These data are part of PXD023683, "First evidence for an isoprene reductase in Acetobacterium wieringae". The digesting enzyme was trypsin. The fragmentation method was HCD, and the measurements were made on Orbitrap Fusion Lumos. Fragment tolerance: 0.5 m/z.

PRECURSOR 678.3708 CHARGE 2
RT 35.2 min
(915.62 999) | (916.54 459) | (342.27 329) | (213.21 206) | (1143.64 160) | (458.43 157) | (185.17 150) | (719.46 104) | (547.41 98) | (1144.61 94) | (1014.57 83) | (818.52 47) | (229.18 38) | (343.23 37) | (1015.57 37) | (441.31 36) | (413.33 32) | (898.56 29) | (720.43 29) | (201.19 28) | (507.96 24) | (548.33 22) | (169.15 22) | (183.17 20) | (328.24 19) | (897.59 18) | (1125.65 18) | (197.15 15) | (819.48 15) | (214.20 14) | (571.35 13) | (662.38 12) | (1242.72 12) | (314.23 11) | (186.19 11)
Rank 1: IVEVPVGDAMIGR
How sure: 0.99
PTMs: none
Theoretical neutral mass: 1354.7279 Da
Share of listed intensity explained: 94%
Bond coverage: 7 of 12
Observed mass: 1354.727 Da
Order taken from the database: G7-D8, A9-R13
Fragment annotation: 547.41 is y5; 719.46 is y7; 818.52 is y8; 915.62 is y9; 458.43 is y9^2+; 1014.57 is y10; 507.96 is y10^2+; 1143.64 is y11; 1242.72 is y12; 213.21 is b2; 342.27 is b3; 441.31 is b4; 328.24 is y3-17; 897.59 is y9-18; 898.56 is y9-17; 1125.65 is y11-18; 185.17 is a2; 314.23 is a3; 413.33 is a4; 548.33 is y5 13C; 720.43 is y7 13C; 819.48 is y8 13C; 916.54 is y9 13C; 1015.57 is y10 13C; 1144.61 is y11 13C